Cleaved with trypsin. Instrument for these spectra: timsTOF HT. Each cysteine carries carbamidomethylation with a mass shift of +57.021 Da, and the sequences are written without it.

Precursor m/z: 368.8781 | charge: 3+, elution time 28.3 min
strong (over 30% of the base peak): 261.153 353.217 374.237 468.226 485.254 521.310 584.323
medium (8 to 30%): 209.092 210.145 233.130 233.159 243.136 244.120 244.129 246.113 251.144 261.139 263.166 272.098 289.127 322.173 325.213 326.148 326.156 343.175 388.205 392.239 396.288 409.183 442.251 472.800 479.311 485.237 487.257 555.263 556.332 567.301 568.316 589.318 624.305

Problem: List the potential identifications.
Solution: CKPVVFINK
Assignment confidence: confident

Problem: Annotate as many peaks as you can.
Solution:
- 521.31: y4+
- 261.15: y2+
- 485.25: b4+
- 374.24: y3+
- 468.23: b4-NH3+
- 584.32: b5+
- 244.13: y2-NH3+
- 556.33: a5+
- 567.30: b5-NH3+
- 472.80: y8++
- 261.14: a2+

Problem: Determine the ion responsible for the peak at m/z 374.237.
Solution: What appears at m/z 374.237 is y3+, namely the last 3 residues (INK), charge 1+.

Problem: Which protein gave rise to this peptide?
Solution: Elongation factor 2 (NEF87_001175, A0ABY6HN09), residues 148 to 156.

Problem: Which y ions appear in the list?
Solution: y2, y3, y4 and y8.